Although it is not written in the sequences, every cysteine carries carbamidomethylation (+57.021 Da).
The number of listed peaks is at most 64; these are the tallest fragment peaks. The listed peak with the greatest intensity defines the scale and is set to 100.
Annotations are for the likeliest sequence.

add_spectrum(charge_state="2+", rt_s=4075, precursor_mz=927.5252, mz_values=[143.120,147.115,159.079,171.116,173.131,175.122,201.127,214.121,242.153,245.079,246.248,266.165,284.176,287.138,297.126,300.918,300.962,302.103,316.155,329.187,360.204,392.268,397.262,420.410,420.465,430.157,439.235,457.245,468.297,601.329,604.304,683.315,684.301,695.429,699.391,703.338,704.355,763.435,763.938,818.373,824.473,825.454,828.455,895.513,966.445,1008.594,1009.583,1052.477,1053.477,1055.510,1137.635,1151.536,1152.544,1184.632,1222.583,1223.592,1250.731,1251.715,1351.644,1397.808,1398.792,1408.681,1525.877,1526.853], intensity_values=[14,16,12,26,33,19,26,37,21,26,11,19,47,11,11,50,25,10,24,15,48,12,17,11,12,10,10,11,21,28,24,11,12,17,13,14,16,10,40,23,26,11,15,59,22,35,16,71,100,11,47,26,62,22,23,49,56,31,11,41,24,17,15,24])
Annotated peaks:
mz,ion
143.120,a2
147.115,y1
171.116,b2
242.153,b3
266.165,y2-H2O
284.176,y2
287.138,internal ASQ
329.187,b4
397.262,y3
439.235,b5-H2O
457.245,b5
468.297,y4
695.429,y6
699.391,y12++
763.435,y13++
824.473,y7
895.513,y8
1008.594,y9
1137.635,y10
1250.731,y11
1397.808,y12
1525.877,y13
Match: GIASQFLELAENLAIHK
Assignment confidence: 99%
Formula: C84H136N22O25 | Calculated mass: 1853.0047 Da | Bond coverage: 14 of 16 | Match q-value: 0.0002 | From protein: GNAT family N-acetyltransferase (BTBSAS_10190, A0A1D2K000) | Organism: Brochothrix thermosphacta
Another precursor seems to contribute: SLDEGQAVSFDVEDGQR/2 at m/z 926.43, with y1 175.122, b2 201.127, b3 316.155, y3 360.204, y7 818.373, y9 1052.477, y11 1222.583

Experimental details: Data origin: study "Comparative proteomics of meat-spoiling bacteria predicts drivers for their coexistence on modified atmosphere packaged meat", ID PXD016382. Sample details: material: bacterial cells; medium: meat simulation medium; time: exponential growth phase. Digest: trypsin. Peptides were fragmented with HCD and the spectra were recorded on Q Exactive HF-X.